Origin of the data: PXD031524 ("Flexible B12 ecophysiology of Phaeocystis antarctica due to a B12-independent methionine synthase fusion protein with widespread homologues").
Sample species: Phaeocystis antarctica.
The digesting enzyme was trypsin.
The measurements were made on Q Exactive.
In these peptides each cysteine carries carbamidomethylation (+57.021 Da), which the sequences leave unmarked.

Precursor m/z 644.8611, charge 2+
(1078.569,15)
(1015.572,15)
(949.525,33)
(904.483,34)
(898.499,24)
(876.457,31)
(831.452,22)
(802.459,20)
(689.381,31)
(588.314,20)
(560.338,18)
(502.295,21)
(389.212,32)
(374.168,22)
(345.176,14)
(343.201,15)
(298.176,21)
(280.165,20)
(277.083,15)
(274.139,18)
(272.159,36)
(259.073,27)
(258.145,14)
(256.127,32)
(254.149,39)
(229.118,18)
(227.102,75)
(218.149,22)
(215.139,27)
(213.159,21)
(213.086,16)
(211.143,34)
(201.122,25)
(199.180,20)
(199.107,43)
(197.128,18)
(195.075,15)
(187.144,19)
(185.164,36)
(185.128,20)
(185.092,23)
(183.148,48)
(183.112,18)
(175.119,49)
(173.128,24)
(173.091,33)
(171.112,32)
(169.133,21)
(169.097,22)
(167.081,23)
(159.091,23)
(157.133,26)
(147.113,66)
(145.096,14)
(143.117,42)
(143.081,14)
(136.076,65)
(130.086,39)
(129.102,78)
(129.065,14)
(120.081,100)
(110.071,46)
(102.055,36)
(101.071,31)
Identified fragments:
F immonium: 120.081
y1-H2O+: 129.102
y1+: 147.113
a2+: 183.148
y1-NH3+: 130.086
y6-NH3++: 272.159
E immonium: 102.055
b2+: 211.143
y9+: 949.525
y7+: 689.381
y2-NH3+: 201.122
y2+: 218.149
internal PEF: 374.168
y8+: 802.459
y11++: 588.314
y6+: 560.338
y10+: 1078.569
Matches:
1. LPEFIEATGIAK (prob. 99%)
Mods: none
Calculated monoisotopic mass: 1287.7075 Da
Mass error: +0.2 ppm
Explained intensity: 34%
Bonds covered: 8 of 11
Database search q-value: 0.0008
From protein: PSP proline-rich domain-containing protein (PANT1444_LOCUS15632, A0A7S0F4P0)
Residues: 240-251
Measured neutral mass: 1287.708 Da
Likely also present: SSVAIDTIINQK [z=2] - b3+ 274.139, b4+ 345.176, y3+ 389.212, y4+ 502.295, y7+ 831.452, y9+ 1015.572